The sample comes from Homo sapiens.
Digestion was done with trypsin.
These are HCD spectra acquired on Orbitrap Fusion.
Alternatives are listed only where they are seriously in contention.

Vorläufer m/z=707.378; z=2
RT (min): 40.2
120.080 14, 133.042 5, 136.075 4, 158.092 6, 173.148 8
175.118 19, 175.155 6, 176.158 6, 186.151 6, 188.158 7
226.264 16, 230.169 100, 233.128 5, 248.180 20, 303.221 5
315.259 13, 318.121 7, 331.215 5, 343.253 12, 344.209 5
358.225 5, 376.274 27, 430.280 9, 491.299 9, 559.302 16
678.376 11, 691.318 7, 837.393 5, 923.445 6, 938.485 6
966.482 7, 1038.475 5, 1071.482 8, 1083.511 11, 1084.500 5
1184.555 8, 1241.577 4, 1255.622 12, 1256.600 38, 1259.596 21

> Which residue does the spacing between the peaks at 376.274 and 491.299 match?
The gap amounts to 115.025; the matching residue is aspartate (D) at residue mass 115.027.

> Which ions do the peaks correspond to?
whole tag = 230.169, y1 = 376.274, imm F = 120.080, a1 = 315.259, b1 = 343.253, y2 = 491.299, b2 = 430.280, y7 = 1071.482, b6 = 923.445, imm C(cam) = 133.042, b7 = 1038.475, y5 = 837.393

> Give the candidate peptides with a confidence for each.
[+229.1629]-ISFC[+57.0215]ADDK[+229.1629]
Chance of being right: 99%